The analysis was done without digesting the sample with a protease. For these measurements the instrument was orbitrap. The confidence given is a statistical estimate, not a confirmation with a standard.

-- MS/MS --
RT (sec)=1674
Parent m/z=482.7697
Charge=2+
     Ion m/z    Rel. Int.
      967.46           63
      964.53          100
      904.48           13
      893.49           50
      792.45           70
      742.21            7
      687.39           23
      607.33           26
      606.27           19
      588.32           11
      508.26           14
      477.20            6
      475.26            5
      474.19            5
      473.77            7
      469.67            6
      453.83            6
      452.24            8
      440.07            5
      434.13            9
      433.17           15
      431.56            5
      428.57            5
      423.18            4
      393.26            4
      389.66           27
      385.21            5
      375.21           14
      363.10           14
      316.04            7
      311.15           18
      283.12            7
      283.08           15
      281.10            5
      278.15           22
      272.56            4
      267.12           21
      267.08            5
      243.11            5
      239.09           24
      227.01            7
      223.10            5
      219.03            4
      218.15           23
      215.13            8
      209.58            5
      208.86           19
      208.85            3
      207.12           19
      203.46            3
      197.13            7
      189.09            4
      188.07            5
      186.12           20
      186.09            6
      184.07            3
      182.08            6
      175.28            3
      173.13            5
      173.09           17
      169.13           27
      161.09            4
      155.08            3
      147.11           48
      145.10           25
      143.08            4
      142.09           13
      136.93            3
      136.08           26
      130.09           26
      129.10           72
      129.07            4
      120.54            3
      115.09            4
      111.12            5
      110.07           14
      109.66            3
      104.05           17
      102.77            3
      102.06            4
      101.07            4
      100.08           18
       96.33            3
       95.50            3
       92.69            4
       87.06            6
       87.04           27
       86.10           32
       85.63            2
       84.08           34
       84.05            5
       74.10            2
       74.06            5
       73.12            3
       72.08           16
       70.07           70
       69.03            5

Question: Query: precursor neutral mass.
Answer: In daltons, 963.525, from (m/z − 1.00728) × 2.

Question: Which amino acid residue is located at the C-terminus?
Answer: Lysine, i.e. K.

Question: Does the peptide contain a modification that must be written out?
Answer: No reportable modification.

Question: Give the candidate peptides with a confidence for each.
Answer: ATGKVMVMK, confident, 99%

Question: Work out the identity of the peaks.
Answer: precursor (964.53), y1-H2O (129.10), y7 (792.45), y8 (893.49), y1 (147.11), immonium K-NH3 (84.08), y1-NH3 (130.09), y5 (607.33), a2 (145.10), b7 (687.39), y2 (278.15), immonium M (104.05), b2 (173.09), immonium V (72.08), y4 (508.26), b6 (588.32), precursor-H2O(2+) (473.77), immonium T (74.06), b2-H2O (155.08)

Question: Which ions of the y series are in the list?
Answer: y1, y2, y4, y5, y7 and y8.

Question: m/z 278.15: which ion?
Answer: That's y2 at m/z 278.15, in other words the last 2 residues (MK), charge 1+.

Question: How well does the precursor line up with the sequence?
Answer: Calculated m/z: 482.7695; error: +0.3 ppm.

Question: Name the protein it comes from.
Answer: LIM domain kinase 2 (LIMK2, P53671), residues 352 to 360.